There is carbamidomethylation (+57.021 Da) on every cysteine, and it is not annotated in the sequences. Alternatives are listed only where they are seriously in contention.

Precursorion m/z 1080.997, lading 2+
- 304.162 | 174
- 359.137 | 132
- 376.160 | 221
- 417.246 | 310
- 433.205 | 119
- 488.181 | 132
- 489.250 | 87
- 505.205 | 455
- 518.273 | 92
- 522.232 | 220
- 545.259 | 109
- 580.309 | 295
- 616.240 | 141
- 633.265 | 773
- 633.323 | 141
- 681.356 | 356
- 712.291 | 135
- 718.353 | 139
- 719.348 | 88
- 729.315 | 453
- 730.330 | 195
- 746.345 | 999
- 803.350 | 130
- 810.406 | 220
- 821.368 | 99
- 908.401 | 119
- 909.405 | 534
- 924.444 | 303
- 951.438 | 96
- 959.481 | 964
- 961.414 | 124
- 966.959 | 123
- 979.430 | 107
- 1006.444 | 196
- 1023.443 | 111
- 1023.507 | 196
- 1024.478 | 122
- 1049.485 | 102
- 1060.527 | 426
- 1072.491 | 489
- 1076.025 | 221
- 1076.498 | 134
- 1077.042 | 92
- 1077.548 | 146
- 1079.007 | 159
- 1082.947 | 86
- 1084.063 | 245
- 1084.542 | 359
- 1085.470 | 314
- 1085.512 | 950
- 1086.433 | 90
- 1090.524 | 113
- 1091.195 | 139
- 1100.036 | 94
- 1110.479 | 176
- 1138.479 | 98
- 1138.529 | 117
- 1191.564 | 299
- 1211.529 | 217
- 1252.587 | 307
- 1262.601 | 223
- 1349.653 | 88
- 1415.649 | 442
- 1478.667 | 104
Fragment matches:
y2: 304.162
y3: 417.246
y4: 580.309
y5: 681.356
y6: 810.406
y7: 924.444
y8: 1023.507
y9: 1138.529
y10: 1252.587
y11: 1415.649
y15^2: 966.959
b3: 376.160
b4: 505.205
b5: 633.265
b6: 746.345
b7: 909.405
b8: 1023.443
b9: 1138.479
b3-NH3: 359.137
b4-NH3: 488.181
b5-NH3: 616.240
b6-NH3: 729.315
b8-NH3: 1006.444
a6: 718.353
a9: 1110.479
prec-NH3^2: 1072.491
ID: NNFEQIYNS[+27.9949]VNETYLER [very likely]
Modifications: formylation on S9
Intensity explained: 51%
Cleavages seen: 14 of 16
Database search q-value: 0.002
Neutral mass: 2159.979 Da

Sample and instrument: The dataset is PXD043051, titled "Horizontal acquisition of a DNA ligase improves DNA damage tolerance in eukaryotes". Material from Adineta vaga was analysed. The sample: material: whole animal soluble protein extract. Peptides were generated by digestion with trypsin. Data acquired on timsTOF Pro.